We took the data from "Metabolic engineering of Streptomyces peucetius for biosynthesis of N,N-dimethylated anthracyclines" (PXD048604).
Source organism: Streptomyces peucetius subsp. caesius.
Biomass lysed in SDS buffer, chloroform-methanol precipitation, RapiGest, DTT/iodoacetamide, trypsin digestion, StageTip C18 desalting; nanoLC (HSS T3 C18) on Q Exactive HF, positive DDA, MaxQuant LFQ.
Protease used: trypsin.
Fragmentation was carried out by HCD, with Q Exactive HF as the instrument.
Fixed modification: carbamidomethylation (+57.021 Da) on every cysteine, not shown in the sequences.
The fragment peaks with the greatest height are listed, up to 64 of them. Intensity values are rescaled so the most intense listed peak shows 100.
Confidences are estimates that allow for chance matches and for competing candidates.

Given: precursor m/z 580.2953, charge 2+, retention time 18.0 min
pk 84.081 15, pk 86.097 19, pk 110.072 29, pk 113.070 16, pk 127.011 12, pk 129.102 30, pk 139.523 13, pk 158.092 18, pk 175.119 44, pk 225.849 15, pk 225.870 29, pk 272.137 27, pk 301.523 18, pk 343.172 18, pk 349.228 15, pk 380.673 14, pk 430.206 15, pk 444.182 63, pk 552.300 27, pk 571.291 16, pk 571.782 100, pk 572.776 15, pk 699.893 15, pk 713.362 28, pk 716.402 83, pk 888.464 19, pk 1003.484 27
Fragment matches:
- y1, 175.12
- y8, 716.40
- y10, 888.46
- y11, 1003.48
- b2, 272.14
- b4, 444.18
- b7, 713.36
- y1-NH3, 158.09
- y4-NH3, 343.17
- y5-NH3, 430.21
- p-H2O 2+, 571.29
- p-NH3 2+, 571.78
Proposed peptide: RDGDAVVSAGGR, high
Modified residues: none
Error: +1.6 ppm
Matched intensity: 62%
Source protein: Phosphoribosylamine--glycine ligase (purD, A0ABY6IAW5)
Observed mass: 1158.576 Da